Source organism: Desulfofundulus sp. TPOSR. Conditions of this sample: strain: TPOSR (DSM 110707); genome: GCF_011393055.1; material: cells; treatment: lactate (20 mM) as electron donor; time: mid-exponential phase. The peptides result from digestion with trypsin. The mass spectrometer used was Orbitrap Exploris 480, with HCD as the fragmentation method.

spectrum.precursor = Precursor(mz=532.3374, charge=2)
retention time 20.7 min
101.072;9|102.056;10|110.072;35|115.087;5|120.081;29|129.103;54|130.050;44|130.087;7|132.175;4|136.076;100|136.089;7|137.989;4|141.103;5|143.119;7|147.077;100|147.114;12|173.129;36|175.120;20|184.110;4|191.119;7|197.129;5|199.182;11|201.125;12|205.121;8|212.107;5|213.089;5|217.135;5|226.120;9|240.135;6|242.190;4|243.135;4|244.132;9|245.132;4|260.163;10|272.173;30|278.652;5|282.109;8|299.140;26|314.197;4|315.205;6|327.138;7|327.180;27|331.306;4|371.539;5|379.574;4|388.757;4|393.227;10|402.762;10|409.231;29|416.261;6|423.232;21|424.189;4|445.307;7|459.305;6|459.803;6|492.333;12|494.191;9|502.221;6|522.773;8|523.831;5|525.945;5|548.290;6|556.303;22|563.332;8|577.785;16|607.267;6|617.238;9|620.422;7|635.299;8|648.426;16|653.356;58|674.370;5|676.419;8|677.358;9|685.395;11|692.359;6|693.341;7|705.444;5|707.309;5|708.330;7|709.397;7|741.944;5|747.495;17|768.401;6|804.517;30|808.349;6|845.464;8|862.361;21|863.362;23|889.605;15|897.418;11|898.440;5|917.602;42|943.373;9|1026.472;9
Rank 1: KLIHGVVGLQ
Probability: 0.99
Elemental formula: C49H86N14O12
Calculated mass: 1062.6550 Da
Protein: Pyrimidine-nucleoside phosphorylase (SAMN02745219_02242, A0A1M6I886)
Protein positions: 427-436
Neutral mass: 1062.660 Da
Specificity: one end was not made by the enzyme
Ions assigned: 101.072 imm. Q, 110.072 imm. H, 130.050 y1-NH3, 147.077 y1, 242.190 b2, 243.135 y2-NH3, 260.163 y2, 393.227 internal HGVV, 402.762 b8++, 459.305 b9++, 459.803 b9++ M+1, 492.333 b4, 523.831 prec-NH3++, 648.426 b6, 747.495 b7, 804.517 b8, 889.605 a9, 917.602 b9